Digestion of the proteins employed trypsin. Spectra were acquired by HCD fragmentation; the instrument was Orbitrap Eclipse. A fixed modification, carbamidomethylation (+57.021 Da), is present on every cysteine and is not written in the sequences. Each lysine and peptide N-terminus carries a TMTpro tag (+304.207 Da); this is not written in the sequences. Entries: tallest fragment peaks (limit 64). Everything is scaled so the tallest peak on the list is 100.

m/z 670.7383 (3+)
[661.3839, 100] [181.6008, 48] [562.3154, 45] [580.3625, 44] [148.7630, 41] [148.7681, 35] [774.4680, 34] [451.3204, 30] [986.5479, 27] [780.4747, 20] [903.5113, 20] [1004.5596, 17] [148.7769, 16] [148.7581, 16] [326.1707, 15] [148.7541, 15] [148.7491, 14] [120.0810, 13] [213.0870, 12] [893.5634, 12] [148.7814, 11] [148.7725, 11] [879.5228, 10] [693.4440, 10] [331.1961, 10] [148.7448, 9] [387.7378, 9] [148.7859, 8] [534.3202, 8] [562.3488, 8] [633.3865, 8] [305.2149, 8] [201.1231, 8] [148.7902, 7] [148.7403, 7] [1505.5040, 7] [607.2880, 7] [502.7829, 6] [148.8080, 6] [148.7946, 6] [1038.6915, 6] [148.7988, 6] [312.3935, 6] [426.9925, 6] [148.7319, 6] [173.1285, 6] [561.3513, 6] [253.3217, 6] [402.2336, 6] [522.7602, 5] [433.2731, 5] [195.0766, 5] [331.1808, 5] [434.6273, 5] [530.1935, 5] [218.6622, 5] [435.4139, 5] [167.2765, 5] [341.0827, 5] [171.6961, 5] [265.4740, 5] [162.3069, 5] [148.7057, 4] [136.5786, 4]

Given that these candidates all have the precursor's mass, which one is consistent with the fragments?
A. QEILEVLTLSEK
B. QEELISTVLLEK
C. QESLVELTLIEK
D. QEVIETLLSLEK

Result: D, QEVIETLLSLEK.

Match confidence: 0.99
Ions assigned:
| m/z | ion |
|---|---|
| 173.1285 | int LS-28 |
| 201.1231 | int LS |
| 305.2149 | whole tag |
| 433.2731 | b1 |
| 451.3204 | y1 |
| 534.3202 | a2 |
| 562.3154 | b2 |
| 562.3488 | y2-18 |
| 580.3625 | y2 |
| 633.3865 | a3 |
| 661.3839 | b3 |
| 693.4440 | y3 |
| 774.4680 | b4 |
| 780.4747 | y4 |
| 893.5634 | y5 |
| 903.5113 | b5 |
| 986.5479 | b6-18 |
| 1004.5596 | b6 |